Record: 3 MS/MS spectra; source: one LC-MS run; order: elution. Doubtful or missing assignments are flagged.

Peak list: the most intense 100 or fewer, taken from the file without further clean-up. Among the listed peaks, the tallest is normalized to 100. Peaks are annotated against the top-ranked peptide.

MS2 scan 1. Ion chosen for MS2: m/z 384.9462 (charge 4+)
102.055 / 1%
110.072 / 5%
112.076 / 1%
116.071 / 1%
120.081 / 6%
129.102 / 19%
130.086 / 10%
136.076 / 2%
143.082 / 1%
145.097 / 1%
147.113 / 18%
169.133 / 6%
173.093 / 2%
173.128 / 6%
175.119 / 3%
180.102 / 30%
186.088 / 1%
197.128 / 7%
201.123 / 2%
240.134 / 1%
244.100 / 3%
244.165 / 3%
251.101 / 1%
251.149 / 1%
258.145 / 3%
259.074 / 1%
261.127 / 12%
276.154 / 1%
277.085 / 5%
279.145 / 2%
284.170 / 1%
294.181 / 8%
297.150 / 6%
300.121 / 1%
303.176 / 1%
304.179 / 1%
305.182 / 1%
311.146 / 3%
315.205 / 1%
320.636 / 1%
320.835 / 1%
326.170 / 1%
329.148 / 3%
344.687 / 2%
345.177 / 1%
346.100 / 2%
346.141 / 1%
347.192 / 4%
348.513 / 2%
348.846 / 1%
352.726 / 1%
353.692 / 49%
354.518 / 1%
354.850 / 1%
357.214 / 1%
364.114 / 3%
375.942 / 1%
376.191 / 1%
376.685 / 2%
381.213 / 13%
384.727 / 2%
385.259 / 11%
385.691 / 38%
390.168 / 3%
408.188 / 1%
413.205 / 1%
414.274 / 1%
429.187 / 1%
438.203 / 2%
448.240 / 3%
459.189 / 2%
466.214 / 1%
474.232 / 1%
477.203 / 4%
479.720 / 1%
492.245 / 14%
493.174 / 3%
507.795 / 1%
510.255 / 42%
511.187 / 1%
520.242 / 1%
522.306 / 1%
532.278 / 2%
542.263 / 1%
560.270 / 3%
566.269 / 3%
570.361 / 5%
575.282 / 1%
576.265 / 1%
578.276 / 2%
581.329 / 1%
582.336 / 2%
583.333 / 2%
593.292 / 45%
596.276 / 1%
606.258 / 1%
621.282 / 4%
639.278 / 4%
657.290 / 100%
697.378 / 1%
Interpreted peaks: [(102.055, "imm(E)"), (110.072, "imm(H)"), (129.102, "y1-H2O"), (130.086, "y1-NH3"), (147.113, "y1"), (251.149, "a2"), (258.145, "y2-H2O"), (276.154, "y2"), (279.145, "b2"), (347.192, "y3"), (408.188, "b3"), (438.203, "b7++"), (448.240, "y4"), (477.203, "b4-H2O")]
Interpretation: [+27.9949]-LHESHKDLTTAEK (prob. 35%) / none of these (prob. 65%)

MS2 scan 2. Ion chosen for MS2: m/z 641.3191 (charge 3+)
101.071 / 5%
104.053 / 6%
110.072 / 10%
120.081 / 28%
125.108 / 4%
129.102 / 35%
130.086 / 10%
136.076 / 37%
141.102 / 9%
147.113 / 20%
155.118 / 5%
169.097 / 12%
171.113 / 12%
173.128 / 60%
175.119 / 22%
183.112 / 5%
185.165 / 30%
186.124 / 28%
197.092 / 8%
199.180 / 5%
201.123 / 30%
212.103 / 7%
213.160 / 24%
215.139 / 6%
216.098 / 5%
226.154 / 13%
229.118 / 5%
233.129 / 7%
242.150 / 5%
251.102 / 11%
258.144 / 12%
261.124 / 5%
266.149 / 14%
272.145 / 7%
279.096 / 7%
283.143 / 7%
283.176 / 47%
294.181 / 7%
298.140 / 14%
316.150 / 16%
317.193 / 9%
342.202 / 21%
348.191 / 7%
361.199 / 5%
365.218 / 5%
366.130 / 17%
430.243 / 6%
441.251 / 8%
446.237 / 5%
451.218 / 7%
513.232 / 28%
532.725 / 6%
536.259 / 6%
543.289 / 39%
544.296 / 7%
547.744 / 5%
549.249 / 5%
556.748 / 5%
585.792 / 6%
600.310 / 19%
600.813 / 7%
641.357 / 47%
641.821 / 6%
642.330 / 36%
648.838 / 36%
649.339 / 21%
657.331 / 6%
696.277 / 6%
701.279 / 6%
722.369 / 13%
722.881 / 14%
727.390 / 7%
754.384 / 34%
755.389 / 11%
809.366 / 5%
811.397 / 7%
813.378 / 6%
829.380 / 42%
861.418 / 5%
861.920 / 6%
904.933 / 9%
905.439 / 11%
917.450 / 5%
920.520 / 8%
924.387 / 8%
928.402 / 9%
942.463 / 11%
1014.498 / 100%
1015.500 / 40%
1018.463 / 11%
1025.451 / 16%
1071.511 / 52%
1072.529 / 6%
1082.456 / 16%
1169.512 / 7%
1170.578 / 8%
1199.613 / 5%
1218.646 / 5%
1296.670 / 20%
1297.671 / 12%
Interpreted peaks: [(120.081, "imm(F)"), (136.076, "imm(Y)"), (173.128, "a2"), (175.119, "y1"), (183.112, "b2-H2O"), (201.123, "b2"), (272.145, "y5++"), (298.140, "b3-H2O"), (316.150, "b3"), (317.193, "y3"), (366.130, "internal SDY"), (430.243, "internal FPK[+57.0215]"), (446.237, "y4"), (543.289, "y5"), (544.296, "y5 isotope"), (600.310, "y10++"), (600.813, "y10++ isotope"), (648.838, "y11++"), (649.339, "y11++ isotope"), (657.331, "y6"), (722.369, "y12++"), (754.384, "y7"), (755.389, "y7 isotope"), (861.418, "y14++"), (861.920, "y14++ isotope"), (904.933, "y15++"), (905.439, "y15++ isotope"), (917.450, "y8"), (1014.498, "y9"), (1015.500, "y9 isotope"), (1199.613, "y10"), (1296.670, "y11"), (1297.671, "y11 isotope")]
Interpretation: LSDYFPK[+57.0215]PYPNPEAAR (prob. 75%) / none of these (prob. 25%)

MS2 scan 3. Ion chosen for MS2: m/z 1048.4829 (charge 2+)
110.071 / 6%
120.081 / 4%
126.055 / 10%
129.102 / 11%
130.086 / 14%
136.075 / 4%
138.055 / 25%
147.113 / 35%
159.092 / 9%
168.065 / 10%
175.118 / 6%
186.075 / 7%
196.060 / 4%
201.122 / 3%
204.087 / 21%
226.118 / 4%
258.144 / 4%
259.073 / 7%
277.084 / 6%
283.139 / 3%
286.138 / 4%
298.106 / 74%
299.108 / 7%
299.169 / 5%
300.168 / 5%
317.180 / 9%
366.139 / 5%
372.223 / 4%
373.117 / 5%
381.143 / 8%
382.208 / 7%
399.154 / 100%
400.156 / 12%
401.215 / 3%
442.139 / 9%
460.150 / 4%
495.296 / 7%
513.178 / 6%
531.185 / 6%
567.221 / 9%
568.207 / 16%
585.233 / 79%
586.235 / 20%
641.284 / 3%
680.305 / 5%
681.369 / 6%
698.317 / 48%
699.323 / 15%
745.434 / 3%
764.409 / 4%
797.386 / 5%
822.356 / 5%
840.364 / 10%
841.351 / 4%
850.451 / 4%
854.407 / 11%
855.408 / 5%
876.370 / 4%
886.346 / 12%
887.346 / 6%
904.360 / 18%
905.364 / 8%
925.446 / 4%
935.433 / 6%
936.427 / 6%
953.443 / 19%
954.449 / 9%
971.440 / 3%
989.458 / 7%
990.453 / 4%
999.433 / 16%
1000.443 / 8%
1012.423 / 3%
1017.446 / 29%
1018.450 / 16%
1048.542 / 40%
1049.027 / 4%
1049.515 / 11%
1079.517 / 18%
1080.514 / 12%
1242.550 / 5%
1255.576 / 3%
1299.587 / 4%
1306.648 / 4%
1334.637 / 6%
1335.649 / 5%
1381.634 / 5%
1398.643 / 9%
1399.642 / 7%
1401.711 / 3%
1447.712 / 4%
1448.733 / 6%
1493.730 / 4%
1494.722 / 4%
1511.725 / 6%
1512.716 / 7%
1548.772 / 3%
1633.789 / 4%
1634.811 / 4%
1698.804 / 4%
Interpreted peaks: [(110.071, "imm(H)"), (120.081, "imm(F)"), (129.102, "y1-H2O"), (130.086, "y1-NH3"), (147.113, "y1"), (159.092, "imm(W)"), (226.118, "internal PQ"), (259.073, "b2-H2O"), (277.084, "b2"), (283.139, "internal PQG"), (298.106, "y2"), (299.108, "y2 isotope"), (300.168, "internal LW"), (373.117, "b3-H2O"), (381.143, "y3-H2O"), (382.208, "internal PQGV"), (399.154, "y3"), (400.156, "y3 isotope"), (401.215, "internal LWT"), (460.150, "b4-H2O"), (495.296, "internal PQGVL"), (531.185, "b5-H2O"), (567.221, "y4-H2O"), (568.207, "y4-NH3"), (585.233, "y4"), (586.235, "y4 isotope"), (641.284, "b12-H2O++"), (680.305, "y5-H2O"), (681.369, "internal PQGVLW"), (698.317, "y5"), (699.323, "y5 isotope"), (797.386, "y6"), (840.364, "b8-CH4SO"), (854.407, "y7"), (855.408, "y7 isotope"), (876.370, "a8"), (886.346, "b8-H2O"), (887.346, "b8-H2O isotope"), (904.360, "b8"), (905.364, "b8 isotope"), (953.443, "b9-CH4SO"), (954.449, "b9-CH4SO isotope"), (999.433, "b9-H2O"), (1000.443, "b9-H2O isotope"), (1017.446, "b9"), (1018.450, "b9 isotope"), (1079.517, "y9"), (1080.514, "y9 isotope"), (1242.550, "b11"), (1299.587, "b12"), (1398.643, "b13"), (1399.642, "b13 isotope"), (1493.730, "b14-H2O"), (1494.722, "b14-H2O isotope"), (1511.725, "b14"), (1512.716, "b14 isotope")]
Interpretation: EM[+15.9949]NSAFAHLPQGVLWTC[+47.9847]K (prob. 90%)

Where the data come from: Taxonomy: Mus musculus. Membrane preparations extracted with 100 mM Na2CO3 pH 11, pellets solubilized in ComplexioLyte91, short SDS-PAGE, in-gel tryptic digestion; nanoLC C18 reversed-phase, LTQ Orbitrap XL (also Q Exactive HF-X), label-free quantification. Sample conditions: genotype: wild type; material: kidney; extract: integral membrane fraction (carbonate-extracted); time: adult. Digestion protease: trypsin.